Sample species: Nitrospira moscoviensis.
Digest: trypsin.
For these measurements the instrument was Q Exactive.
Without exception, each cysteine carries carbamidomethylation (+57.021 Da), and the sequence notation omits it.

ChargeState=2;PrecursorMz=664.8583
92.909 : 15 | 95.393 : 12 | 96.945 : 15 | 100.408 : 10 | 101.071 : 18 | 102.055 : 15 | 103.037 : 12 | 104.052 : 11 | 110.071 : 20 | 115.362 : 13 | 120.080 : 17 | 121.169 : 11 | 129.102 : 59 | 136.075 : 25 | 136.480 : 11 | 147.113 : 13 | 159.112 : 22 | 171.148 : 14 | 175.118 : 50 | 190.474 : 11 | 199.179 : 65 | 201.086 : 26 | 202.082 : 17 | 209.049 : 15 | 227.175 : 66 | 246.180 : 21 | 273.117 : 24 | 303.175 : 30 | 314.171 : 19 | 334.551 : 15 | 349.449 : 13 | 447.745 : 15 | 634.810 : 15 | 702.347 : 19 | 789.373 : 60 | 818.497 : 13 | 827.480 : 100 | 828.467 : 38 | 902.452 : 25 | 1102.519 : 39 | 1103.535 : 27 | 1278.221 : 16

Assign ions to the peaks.
y1 +R (175.12), y2 +Q (303.18), y6 (702.35), y7 +S (789.37), y8 +L (902.45), b2 +IL (227.18), a2 (199.18), internal LAE (314.17), immonium Q (101.07), immonium E (102.06)

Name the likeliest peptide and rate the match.
ILAELSQAAEQR
Assignment confidence: very strong, 99%
Runners-up: -

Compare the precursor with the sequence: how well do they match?
From the calculated m/z, 664.8621, an error of -5.7 ppm follows.

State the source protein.
M23ase beta-sheet core domain-containing protein (NITMOv2_4162, A0A0K2GIV0), residues 188 to 199.

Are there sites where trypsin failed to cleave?
No site was missed.

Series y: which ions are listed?
y1, y2, y6, y7 and y8.